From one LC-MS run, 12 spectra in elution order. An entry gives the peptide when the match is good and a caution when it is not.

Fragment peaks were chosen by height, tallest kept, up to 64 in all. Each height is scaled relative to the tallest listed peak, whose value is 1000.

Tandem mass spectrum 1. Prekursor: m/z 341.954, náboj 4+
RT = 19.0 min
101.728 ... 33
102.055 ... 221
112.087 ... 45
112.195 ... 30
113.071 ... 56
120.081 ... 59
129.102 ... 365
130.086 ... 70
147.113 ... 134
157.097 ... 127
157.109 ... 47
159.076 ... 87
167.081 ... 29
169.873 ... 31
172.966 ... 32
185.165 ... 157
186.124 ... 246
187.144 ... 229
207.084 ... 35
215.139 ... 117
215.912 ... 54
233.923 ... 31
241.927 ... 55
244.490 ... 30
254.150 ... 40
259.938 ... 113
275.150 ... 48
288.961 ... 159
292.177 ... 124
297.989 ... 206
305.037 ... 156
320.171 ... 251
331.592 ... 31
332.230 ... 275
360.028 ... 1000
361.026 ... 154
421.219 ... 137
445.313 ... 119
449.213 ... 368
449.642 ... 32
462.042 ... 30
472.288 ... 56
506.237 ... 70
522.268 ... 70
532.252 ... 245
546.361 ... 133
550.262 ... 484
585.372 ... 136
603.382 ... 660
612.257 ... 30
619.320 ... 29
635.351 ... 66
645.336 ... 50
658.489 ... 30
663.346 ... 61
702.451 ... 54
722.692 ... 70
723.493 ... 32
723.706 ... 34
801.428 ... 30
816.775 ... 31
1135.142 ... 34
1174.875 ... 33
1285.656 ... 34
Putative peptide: RYETLVGTIGKK
Est. probability: 0.99
Ion assignments: immonium E 102.06; immonium R-NH3 112.09; y1-H2O 129.10; y1-NH3 130.09; y1 147.11; int VG 157.10; int GT 159.08; int GK 186.12; int TL-CO 187.14; int TL 215.14; a2 292.18; b2 320.17; y3 332.23; a3 421.22; y4 445.31; b3 449.21; a4 522.27; b4-H2O 532.25; y5 546.36; b4 550.26; y6-H2O 585.37; y6 603.38; a5 635.35; b5-H2O 645.34; b5 663.35; y7 702.45; b7-H2O 801.43

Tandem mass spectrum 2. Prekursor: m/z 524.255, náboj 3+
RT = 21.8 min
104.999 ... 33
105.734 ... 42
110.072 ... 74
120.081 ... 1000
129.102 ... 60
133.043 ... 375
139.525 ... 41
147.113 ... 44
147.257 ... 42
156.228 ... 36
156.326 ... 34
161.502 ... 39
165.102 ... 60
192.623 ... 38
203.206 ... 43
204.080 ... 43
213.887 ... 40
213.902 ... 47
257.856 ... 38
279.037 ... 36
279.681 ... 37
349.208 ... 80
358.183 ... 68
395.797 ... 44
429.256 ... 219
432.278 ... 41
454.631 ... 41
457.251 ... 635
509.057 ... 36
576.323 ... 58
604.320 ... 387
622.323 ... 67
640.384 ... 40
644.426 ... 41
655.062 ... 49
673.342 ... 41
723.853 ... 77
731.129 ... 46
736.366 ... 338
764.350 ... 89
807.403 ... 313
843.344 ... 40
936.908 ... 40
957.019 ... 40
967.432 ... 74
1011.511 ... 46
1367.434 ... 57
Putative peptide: RGSGVFC(cam)ANC(cam)LTTK
Est. probability: 0.99
Ion assignments: immonium F 120.08; y1-H2O 129.10; immonium C(cam) 133.04; y1 147.11; y3 349.21; b4 358.18; a5 429.26; b5 457.25; a6 576.32; b6 604.32; y5 622.32; y6 736.37; b7 764.35; y7 807.40; y8 967.43

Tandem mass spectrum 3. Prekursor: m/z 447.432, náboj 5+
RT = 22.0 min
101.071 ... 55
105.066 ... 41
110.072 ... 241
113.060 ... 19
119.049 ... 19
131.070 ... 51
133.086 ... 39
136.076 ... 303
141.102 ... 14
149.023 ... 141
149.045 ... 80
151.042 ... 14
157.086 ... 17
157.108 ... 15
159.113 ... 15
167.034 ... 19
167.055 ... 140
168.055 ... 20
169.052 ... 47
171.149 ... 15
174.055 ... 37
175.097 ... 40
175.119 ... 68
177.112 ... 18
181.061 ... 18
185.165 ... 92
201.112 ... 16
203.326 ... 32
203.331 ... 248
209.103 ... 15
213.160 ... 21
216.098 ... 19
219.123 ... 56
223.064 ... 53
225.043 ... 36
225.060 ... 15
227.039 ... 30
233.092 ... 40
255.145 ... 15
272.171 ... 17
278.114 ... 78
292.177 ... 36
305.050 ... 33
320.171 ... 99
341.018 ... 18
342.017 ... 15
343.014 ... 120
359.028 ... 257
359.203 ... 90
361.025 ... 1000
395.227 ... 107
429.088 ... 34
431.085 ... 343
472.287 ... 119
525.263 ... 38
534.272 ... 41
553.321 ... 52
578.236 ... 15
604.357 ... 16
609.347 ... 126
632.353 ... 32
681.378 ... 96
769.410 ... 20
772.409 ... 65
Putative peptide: RYLQAHTQSVYNYHLSPR
Est. probability: 0.99
Ion assignments: immonium Q 101.07; immonium H 110.07; immonium Y 136.08; y1-H2O 157.11; y1 175.12; y2-NH3 255.15; y2 272.17; a2 292.18; b2 320.17; y3 359.20; y4 472.29; y8++ 525.26; b9-H2O++ 534.27; int YNYH 578.24; a5 604.36; y5 609.35; b5 632.35; b6 769.41; y6 772.41

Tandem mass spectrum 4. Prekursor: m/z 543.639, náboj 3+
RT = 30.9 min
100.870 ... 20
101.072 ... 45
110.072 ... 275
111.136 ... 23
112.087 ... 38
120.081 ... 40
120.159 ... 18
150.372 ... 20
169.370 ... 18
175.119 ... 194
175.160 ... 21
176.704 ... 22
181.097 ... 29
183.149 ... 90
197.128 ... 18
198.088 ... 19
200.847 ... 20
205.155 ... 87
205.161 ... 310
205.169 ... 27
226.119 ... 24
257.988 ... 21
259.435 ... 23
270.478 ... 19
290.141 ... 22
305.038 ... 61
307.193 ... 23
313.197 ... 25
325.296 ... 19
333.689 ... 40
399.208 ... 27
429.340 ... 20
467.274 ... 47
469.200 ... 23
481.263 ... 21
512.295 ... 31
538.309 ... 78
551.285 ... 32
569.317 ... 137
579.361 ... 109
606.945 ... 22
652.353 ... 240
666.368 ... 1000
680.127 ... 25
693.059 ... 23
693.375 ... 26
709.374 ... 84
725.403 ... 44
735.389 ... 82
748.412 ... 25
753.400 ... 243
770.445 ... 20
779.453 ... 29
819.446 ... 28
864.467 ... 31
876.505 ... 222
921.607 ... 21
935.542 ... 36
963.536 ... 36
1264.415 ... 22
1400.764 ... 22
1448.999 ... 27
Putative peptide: (carb)-RLPGANTPLPGLSHR
Est. probability: 0.99
Ion assignments: immonium H 110.07; immonium R-NH3 112.09; y1 175.12; int PGA 226.12; b2 313.20; y6++ 333.69; y3 399.21; b4 467.27; y4 512.30; b5 538.31; y5 569.32; b6 652.35; y6 666.37; a7 725.40; b7-H2O 735.39; b7 753.40; y7 779.45; y8 876.51; a9 935.54; b9 963.54

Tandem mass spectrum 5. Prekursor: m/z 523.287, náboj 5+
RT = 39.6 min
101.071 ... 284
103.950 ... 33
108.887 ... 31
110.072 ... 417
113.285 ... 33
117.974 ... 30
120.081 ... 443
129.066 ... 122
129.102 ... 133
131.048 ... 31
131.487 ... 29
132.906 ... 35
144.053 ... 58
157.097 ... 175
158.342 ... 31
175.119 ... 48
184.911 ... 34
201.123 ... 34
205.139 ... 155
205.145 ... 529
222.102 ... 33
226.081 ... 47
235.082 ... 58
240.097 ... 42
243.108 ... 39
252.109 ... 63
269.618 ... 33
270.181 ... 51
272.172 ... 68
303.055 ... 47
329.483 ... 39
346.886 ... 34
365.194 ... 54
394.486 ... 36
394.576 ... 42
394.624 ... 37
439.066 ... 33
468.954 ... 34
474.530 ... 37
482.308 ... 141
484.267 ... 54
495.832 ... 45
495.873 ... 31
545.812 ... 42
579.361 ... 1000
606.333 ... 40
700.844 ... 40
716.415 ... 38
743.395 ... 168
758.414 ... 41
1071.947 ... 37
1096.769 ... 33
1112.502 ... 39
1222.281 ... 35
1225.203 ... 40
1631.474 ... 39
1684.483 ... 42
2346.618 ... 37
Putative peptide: (carb)-LLAHQHPQAINQQFLNHPPIPR
Est. probability: 0.90
Ion assignments: immonium Q 101.07; immonium H 110.07; immonium F 120.08; a1 129.10; b1 157.10; y1 175.12; int NQ 243.11; int NH 252.11; b2 270.18; y2 272.17; int LNH 365.19; y4 482.31; y9++ 545.81; y5 579.36; b5 606.33; y6 716.42; b6 743.40

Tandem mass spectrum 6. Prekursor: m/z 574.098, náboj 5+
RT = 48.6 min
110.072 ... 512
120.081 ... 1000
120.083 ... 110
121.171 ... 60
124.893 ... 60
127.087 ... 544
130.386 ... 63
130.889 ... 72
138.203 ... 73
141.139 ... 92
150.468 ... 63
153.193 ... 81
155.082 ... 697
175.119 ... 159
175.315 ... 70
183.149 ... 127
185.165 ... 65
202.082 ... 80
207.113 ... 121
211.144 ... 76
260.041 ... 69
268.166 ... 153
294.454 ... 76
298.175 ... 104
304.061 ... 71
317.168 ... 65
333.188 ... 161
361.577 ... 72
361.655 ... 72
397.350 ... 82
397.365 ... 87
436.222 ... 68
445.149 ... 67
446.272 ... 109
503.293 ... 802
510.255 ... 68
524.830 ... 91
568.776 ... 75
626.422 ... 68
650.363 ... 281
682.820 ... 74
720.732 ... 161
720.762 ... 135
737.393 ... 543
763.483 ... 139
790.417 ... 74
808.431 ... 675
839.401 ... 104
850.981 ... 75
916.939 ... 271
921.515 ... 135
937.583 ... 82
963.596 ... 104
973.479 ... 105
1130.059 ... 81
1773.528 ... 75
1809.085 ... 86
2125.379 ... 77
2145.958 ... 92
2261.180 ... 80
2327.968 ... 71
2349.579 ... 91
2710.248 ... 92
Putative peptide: GPLPLSSQHRGDADQASN(deam)ILASFGLSAR
Est. probability: 0.35
Competing matches: GPLPLSSQHRGDADQ(deam)ASNILASFGLSAR, probability 0.30; GPLPLSSQ(deam)HRGDADQASNILASFGLSAR, probability 0.25
Same sequence; the site is what is uncertain.
Ion assignments, taking the likeliest candidate: immonium H 110.07; immonium F 120.08; a2 127.09; b2 155.08; y1 175.12; int PL-CO 183.15; int PL 211.14; b3 268.17; int PLS 298.18; y6-NH3++ 317.17; y3 333.19; y4 446.27; y5 503.29; y6 650.36; y7 737.39; y8-H2O 790.42; y8 808.43; b18++ 916.94; y9 921.52; b19++ 973.48

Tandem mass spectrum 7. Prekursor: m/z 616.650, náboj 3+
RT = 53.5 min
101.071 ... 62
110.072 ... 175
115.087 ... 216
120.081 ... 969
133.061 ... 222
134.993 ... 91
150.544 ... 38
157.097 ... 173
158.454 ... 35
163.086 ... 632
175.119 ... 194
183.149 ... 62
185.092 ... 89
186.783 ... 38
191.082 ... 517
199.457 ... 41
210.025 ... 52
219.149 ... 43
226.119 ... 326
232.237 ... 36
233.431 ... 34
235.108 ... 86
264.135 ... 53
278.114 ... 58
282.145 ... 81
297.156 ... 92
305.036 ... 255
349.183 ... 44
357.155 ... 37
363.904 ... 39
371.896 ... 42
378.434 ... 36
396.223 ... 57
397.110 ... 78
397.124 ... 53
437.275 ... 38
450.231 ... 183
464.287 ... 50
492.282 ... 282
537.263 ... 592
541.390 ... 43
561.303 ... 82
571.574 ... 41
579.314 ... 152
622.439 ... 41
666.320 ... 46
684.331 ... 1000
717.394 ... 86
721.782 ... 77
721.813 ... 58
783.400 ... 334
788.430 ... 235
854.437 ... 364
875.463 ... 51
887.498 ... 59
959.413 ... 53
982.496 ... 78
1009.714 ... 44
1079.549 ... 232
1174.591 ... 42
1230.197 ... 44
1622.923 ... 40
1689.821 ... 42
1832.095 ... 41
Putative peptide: (carb)-FSPPSPLPQAVFSTSSR
Est. probability: 0.99
Ion assignments: immonium Q 101.07; immonium F 120.08; int SP-CO 157.10; a1 163.09; y1 175.12; int SP 185.09; b1 191.08; int PQ 226.12; int FS 235.11; int SPP-H2O 264.14; b2 278.11; int SPP 282.15; int PQA 297.16; y3 349.18; b3-H2O 357.16; int PQAV 396.22; y4 450.23; int PPSPL 492.28; y5 537.26; y6-H2O 666.32; y6 684.33; y7 783.40; y8 854.44; y9 982.50; y10 1079.55

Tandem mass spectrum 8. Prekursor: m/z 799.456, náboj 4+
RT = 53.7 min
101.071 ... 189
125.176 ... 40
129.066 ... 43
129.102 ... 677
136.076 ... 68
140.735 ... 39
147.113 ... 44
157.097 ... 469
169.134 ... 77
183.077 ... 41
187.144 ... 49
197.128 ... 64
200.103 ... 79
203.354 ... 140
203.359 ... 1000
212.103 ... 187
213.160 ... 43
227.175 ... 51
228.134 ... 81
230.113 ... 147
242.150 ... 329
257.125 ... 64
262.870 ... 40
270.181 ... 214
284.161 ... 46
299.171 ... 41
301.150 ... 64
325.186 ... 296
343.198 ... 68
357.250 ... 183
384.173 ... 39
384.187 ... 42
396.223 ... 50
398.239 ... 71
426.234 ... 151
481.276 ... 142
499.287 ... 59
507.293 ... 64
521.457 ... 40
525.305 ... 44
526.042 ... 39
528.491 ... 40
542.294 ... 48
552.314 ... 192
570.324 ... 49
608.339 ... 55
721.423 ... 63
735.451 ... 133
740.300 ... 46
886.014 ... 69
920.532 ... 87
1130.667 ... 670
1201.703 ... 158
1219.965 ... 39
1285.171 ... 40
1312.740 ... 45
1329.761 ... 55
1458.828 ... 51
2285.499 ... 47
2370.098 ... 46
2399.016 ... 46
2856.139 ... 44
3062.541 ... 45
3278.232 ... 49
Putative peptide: (carb)-IIQTAQTTPVQTVTIVQQAPLGQHQLPIK
Est. probability: 0.90
Ion assignments: immonium Q 101.07; a1 129.10; y1 147.11; b1 157.10; int PV-CO 169.13; int PV 197.13; int AQ 200.10; int QT-H2O 212.10; int IV 213.16; int VQ 228.13; int QT 230.11; int IQ 242.15; int QQ 257.13; b2 270.18; int LGQ 299.17; int QTA 301.15; int PVQ 325.19; int IQT 343.20; y3 357.25; int PLGQ 396.22; b3 398.24; int TPVQ 426.23; b4-H2O 481.28; b4 499.29; int PVQTV 525.31; b5-H2O 552.31; b5 570.32; y6 735.45; y16++ 886.01; y8 920.53; y10 1130.67; y11 1201.70; y12-NH3 1312.74; y12 1329.76

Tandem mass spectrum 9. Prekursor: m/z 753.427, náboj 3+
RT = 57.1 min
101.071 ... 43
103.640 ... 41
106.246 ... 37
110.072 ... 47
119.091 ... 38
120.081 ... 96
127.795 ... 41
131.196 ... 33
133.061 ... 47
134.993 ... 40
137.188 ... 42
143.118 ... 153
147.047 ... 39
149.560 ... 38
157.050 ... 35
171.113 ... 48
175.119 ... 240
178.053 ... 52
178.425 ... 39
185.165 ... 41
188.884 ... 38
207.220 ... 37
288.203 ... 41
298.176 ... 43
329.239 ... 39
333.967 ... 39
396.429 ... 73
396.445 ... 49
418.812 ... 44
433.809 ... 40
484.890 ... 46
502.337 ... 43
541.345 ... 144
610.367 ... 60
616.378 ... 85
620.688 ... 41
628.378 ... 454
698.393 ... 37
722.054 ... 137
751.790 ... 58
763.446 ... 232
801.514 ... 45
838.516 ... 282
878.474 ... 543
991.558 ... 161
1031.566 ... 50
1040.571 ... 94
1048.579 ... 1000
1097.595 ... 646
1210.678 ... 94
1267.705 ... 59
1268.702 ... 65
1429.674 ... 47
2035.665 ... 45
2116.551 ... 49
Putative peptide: RALSLSPLSDGIGIDFNTIIR
Est. probability: 0.99
Ion assignments: immonium F 120.08; int GI-CO 143.12; int GI 171.11; y1 175.12; y2 288.20; int LSP 298.18; y4 502.34; b5 541.35; b6-H2O 610.37; y5 616.38; b6 628.38; y6 763.45; b8 838.52; y7 878.47; y8 991.56; b10 1040.57; y9 1048.58; b11 1097.60; b12 1210.68; b13 1267.71; b13 iso1 1268.70

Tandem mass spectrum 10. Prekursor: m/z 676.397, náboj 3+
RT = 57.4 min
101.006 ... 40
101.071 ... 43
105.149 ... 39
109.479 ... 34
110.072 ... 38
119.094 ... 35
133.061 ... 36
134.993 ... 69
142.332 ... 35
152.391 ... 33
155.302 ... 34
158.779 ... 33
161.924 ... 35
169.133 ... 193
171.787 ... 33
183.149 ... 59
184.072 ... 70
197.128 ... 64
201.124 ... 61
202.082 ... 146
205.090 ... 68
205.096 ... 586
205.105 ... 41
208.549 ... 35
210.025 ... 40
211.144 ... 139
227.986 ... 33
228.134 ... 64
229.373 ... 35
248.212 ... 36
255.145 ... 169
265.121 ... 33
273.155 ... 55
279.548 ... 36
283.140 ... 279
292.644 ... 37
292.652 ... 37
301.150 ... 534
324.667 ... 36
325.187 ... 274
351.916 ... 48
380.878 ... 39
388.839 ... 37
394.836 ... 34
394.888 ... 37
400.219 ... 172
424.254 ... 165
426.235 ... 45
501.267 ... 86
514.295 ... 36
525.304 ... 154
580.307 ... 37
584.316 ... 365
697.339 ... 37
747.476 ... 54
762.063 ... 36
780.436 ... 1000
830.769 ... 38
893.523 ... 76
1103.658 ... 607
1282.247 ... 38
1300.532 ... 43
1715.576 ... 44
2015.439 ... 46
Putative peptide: (carb)-GTVVTPVQVPLLPVPSQPR
Est. probability: 0.90
Ion assignments: immonium Q 101.07; int PV-CO 169.13; int PL-CO 183.15; b2-H2O 184.07; int PV 197.13; int TV 201.12; b2 202.08; int PL 211.14; int VQ 228.13; y2-NH3 255.15; a3 273.16; b3-H2O 283.14; b3 301.15; int PVQ 325.19; b4 400.22; int PVQV 424.25; int TPVQ 426.24; b5 501.27; b6-H2O 580.31; y5 584.32; y7 780.44; y8 893.52; y10 1103.66

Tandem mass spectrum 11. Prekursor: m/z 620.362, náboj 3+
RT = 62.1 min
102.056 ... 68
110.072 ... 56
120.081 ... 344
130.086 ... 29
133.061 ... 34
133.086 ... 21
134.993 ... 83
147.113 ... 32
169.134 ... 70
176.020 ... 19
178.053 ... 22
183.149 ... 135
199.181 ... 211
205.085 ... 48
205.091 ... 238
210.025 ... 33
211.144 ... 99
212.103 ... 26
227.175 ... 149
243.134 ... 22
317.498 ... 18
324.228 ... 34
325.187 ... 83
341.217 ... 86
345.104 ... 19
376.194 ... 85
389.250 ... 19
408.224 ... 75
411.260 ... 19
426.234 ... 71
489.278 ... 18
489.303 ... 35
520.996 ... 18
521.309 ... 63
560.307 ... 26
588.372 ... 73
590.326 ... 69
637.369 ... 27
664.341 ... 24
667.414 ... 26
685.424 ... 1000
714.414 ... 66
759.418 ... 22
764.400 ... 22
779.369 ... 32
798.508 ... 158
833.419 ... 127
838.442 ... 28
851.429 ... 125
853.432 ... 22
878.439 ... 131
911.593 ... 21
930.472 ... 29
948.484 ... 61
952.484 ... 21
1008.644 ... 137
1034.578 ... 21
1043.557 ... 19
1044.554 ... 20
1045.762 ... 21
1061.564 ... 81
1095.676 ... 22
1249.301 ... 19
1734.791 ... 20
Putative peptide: LLFGEGFSPLLPVQTIK
Est. probability: 0.99
Ion assignments: immonium E 102.06; immonium F 120.08; y1-NH3 130.09; y1 147.11; int PL-CO 183.15; a2 199.18; int PL 211.14; b2 227.18; int PLL 324.23; int PVQ 325.19; int SPLL 411.26; int PVQT 426.23; y4 489.30; b5 560.31; y5 588.37; y6-H2O 667.41; y6 685.42; b7 764.40; y7 798.51; b8-H2O 833.42; b8 851.43; y8 911.59; b9-H2O 930.47; b9 948.48; y9 1008.64; b10-H2O 1043.56; b10-H2O iso1 1044.55; b10 1061.56; y10 1095.68

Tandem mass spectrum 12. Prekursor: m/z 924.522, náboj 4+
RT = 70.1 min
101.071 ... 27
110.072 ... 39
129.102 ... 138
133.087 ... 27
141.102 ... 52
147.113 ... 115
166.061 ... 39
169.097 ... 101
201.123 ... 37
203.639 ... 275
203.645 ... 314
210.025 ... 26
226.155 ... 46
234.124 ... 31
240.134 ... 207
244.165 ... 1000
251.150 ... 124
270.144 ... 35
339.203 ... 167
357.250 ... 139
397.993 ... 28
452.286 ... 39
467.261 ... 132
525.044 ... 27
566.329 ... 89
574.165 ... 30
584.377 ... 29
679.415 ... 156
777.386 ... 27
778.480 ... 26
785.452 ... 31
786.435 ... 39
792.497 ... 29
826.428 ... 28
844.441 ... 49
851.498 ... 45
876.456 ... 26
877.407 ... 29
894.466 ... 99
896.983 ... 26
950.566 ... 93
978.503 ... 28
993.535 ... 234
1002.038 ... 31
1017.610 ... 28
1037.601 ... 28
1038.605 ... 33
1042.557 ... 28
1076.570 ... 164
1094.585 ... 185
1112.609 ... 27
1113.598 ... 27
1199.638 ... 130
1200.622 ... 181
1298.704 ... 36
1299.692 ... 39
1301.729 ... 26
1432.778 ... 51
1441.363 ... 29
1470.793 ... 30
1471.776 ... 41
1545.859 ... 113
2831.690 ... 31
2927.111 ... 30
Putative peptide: IHPSTASTVVTPAAVLPGLAQVITAVSAQQNSNLIPK isolated at M+1
Est. probability: 0.50
Competing matches: IHPSTASTVVTPAAVLPGLAQVITAVSAQQN(deam)SNLIPK, probability 0.15; IHPSTASTVVTPAAVLPGLAQVITAVSAQ(deam)QNSNLIPK, probability 0.10; IHPSTASTVVTPAAVLPGLAQVITAVSAQQ(deam)NSNLIPK, probability 0.10
Ion assignments, taking the likeliest candidate: immonium Q 101.07; immonium H 110.07; y1-H2O 129.10; int PA-CO 141.10; y1 147.11; int PA 169.10; int TV 201.12; y2-H2O 226.16; int PAA 240.13; y2 244.17; b2 251.15; int TPA 270.14; int PAAV 339.20; y3 357.25; int PAAVL 452.29; int PGLAQ 467.26; int PGLAQV 566.33; y5 584.38; b8-H2O 777.39; y7 785.45; b9-H2O 876.46; b9 894.47; b10 993.54; b11-H2O 1076.57; b11 1094.59; y10 1112.61; y11 1199.64; y12 1298.70; b15 1432.78; y14 1470.79; b16 1545.86

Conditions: The sample material stems from Homo sapiens. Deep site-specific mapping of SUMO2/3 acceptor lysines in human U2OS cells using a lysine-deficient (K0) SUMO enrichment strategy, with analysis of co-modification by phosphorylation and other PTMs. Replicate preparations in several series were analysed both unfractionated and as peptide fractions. The sample: strain: U2OS; material: cells; method: Q Exactive HF; fraction: F6. The protease used was trypsin. Acquired with HCD fragmentation.